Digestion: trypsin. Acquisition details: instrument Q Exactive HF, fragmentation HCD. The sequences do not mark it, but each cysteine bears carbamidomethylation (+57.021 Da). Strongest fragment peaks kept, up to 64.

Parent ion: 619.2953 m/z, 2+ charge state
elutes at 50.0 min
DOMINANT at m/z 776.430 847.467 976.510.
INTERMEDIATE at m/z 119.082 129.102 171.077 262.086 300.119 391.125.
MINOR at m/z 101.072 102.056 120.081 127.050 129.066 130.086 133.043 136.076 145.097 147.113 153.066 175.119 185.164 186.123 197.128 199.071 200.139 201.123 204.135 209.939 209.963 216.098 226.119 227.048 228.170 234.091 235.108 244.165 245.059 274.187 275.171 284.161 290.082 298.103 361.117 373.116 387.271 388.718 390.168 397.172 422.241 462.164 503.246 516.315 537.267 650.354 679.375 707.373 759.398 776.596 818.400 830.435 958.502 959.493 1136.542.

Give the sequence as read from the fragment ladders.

The neutral mass is 1236.576 Da for the 2+ precursor at m/z 619.2953.

Beginning at water plus a proton (19.018), read the y ions from the C-terminus:
y1 175.119: +156.101 = R
y2 274.187: +99.068 = V
y3 387.271: +113.084 = L/I
y4 516.315: +129.044 = E
y5 679.375: +163.060 = Y
y6 776.430: +97.055 = P
y7 847.467: +71.037 = A
y8 976.510: +129.043 = E
y9 1136.542: +160.032 = C(+57.02)
Intact peptide (MH+) less the final y ion: 101.04 = T

b series, read from the N-terminus, starting from a proton (1.007):
b2 262.086: +261.079 = a mass that would fit C(+57.02) + T, or M(+15.99) + N
b3 391.125: +129.039 = E
b4 462.164: +71.039 = A

This spectrum was matched to TCEAPYELVR, which has a computed mass of 1236.581 Da. The steps do not tell L from I, so the letters chosen there are not shown by the ladders.

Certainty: very high, 99%
Matched peaks:
mz,ion
175.119,y1
274.187,y2
387.271,y3
516.315,y4
679.375,y5
776.430,y6
388.718,y6++
847.467,y7
976.510,y8
1136.542,y9
262.086,b2
391.125,b3
462.164,b4
759.398,y6-NH3
830.435,y7-NH3
958.502,y8-H2O
373.116,b3-H2O
234.091,a2
290.082,CE internal
361.117,CEA internal
390.168,PYE internal
102.056,E immonium
133.043,C(cam) immonium
136.076,Y immonium